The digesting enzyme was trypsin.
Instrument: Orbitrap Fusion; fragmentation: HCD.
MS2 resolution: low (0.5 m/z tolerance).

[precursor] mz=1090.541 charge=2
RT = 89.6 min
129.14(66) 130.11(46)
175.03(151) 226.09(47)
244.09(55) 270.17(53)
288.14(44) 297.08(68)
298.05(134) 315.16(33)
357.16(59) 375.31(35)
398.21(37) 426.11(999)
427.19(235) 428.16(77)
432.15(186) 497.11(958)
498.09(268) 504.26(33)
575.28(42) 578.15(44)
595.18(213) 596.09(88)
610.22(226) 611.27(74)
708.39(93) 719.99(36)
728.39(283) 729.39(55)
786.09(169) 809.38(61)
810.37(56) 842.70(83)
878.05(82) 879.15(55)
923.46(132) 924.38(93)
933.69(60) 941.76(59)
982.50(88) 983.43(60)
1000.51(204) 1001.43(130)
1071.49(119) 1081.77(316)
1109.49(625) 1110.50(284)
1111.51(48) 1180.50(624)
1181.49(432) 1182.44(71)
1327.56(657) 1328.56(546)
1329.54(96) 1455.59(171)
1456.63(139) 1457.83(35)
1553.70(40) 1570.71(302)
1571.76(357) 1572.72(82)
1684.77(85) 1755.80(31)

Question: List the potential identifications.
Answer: {"(-17.03)-QWQAIDKFAGENTIYGSIR": "99%"}

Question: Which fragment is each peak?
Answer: 175.03 y1 +R | 288.14 y2 +I | 375.31 y3 +S | 432.15 y4 +G | 595.18 y5 +Y | 708.39 y6 +I | 809.38 y7 +T | 923.46 y8 +N | 1109.49 y10 +GE | 1180.50 y11 +A | 1327.56 y12 +F | 728.39 y13^2 +K | 1570.71 y14 +D | 786.09 y14^2 | 842.70 y15^2 +I | 878.05 y16^2 +A | 941.76 y17^2 +Q | 298.05 b2 +(-17.03)-QW | 426.11 b3 +Q | 497.11 b4 +A | 610.22 b5 +I | 1000.51 b8 +DKF | 1071.49 b9 +A | 357.16 y3-18 | 578.15 y5-17 | 1553.70 y14-17 | 982.50 b8-18 | 398.21 a3 | 1455.59 y13 or b13-17 | 1081.77 precursor-18^2 | 427.19 b3 13C | 498.09 b4 13C | 596.09 y5 13C | 611.27 b5 13C | 924.38 y8 13C | 1001.43 b8 13C | 1181.49 y11 13C | 1328.56 y12 13C | 1571.76 y14 13C